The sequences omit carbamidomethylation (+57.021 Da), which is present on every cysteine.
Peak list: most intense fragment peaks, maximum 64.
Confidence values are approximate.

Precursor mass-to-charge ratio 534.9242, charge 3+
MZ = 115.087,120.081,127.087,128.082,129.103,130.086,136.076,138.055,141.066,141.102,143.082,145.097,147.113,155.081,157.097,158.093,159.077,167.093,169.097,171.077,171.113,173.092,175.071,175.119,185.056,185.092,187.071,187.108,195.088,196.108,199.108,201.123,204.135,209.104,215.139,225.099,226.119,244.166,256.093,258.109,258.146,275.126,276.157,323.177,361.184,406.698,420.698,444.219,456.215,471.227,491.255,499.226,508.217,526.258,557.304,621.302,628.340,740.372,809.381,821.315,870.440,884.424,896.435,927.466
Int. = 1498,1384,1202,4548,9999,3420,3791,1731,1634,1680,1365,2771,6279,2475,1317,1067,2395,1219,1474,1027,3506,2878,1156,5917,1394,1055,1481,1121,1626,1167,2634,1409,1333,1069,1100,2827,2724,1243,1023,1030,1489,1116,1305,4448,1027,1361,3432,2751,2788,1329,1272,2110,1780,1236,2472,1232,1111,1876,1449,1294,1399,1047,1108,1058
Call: SHHHIGGNAALM[Oxidation]ADR (confidence 99%)
PTMs: oxidation on M12
Elemental formula: C65H103N25O21S
Precursor mass error: +1.7 ppm
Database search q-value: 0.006
Taxon: Caenorhabditis elegans
Measured neutral mass: 1601.751 Da
Order not fixed by the main ion series: S1-H2, H3-N8, A13-D14
Annotated peaks:
158.09 y1-NH3
175.12 y1
225.10 b2
361.18 y3
420.70 b8 2+
444.22 y4-CH4SO
456.22 b9 2+
508.22 y4
557.30 y5-CH4SO
621.30 y5
628.34 y6-CH4SO
870.44 y9-CH4SO
927.47 y10-CH4SO

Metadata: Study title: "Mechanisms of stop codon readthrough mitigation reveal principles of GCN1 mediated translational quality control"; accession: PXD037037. The study covers Caenorhabditis elegans and Homo sapiens. The peptides come from proteins digested with trypsin. For these measurements the instrument was Q Exactive HF and fragmentation was done by HCD.